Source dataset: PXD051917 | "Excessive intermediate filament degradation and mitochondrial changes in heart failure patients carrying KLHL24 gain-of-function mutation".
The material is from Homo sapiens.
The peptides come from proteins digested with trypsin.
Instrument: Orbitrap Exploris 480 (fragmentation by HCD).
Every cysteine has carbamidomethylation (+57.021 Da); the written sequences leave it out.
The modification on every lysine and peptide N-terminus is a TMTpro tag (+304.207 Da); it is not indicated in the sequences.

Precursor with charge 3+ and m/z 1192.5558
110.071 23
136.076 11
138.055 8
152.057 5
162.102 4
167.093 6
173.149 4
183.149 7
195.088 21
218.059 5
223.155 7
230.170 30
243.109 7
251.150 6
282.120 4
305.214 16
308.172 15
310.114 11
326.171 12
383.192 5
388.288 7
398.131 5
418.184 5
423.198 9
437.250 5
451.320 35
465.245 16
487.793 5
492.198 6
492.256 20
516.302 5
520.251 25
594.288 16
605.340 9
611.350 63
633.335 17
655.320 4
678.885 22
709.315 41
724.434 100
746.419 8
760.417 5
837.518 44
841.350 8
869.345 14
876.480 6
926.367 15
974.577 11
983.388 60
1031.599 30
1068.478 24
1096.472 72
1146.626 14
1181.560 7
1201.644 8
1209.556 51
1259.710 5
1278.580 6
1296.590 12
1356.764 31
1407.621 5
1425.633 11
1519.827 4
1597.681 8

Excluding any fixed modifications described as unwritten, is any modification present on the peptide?
No, nothing to report.

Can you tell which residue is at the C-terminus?
Lysine, K.

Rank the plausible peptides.
CEDCGGLLSEGDNQGCYPLDGHILCK, 0.99

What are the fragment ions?
imm H 110.071 | imm Y 136.076 | internal GH-CO 167.093 | internal GH 195.088 | internal CG 218.059 | internal HI-CO 223.155 | internal NQ 243.109 | internal HI 251.150 | intact tag 305.214 | internal GHI 308.172 | internal DGH 310.114 | internal PLD 326.171 | internal PLDG 383.192 | internal LDGH 423.198 | a1 437.250 | y1 451.320 | b1 465.245 | y5++ 487.793 | y6++ 516.302 | internal PLDGH 520.251 | b2 594.288 | y2 611.350 | internal PLDGHI 633.335 | y9++ 678.885 | b3 709.315 | y3 724.434 | y10++ 760.417 | y4 837.518 | a4 841.350 | b4 869.345 | b5 926.367 | y5 974.577 | b6 983.388 | y6 1031.599 | a7 1068.478 | b7 1096.472 | y7 1146.626 | a8 1181.560 | b8 1209.556 | y8 1259.710 | b9-H2O 1278.580 | b9 1296.590 | y9 1356.764 | b10-H2O 1407.621 | b10 1425.633 | y10 1519.827 | b12 1597.681

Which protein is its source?
Lipoma-preferred partner (LPP, Q93052), residues 569 to 594.

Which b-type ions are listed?
b1, b2, b3, b4, b5, b6, b7, b8, b9, b10 and b12.